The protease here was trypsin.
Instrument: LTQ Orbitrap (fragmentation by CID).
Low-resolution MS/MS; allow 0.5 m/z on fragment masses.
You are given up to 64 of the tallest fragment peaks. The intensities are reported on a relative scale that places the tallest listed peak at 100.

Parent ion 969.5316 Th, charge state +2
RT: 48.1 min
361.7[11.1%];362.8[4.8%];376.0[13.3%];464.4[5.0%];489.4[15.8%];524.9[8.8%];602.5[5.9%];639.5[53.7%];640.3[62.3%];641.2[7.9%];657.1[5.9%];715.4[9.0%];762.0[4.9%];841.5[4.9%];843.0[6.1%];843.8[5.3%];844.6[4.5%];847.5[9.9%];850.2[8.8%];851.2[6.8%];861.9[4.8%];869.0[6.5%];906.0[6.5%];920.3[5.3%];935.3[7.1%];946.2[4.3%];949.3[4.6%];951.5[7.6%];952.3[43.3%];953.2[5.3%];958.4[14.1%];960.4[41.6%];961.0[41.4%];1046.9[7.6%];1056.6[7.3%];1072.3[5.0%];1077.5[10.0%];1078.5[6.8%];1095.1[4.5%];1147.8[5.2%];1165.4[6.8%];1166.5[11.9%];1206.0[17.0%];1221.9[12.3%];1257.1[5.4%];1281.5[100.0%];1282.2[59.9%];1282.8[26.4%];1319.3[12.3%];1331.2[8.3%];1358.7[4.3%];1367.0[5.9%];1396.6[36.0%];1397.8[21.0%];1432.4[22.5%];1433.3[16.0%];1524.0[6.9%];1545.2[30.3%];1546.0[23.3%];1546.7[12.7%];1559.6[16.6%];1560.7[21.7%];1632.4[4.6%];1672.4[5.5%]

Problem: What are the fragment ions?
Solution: y11 at 1281.5, b5-17 at 640.3, prec-18^2 at 960.4, y12 at 1396.6, y12 13C at 1397.8, y13 at 1559.6, y4 at 489.4, y8 at 958.4, y3 at 376.0, y10-18 at 1166.5, b9-18 at 1077.5, y6 at 715.4, b4-17 at 524.9, b7-17 at 850.2, b5 at 657.1

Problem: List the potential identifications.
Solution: QHIYDPLIDQLLLSNR
Assignment confidence: very high

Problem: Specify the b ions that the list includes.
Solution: b5.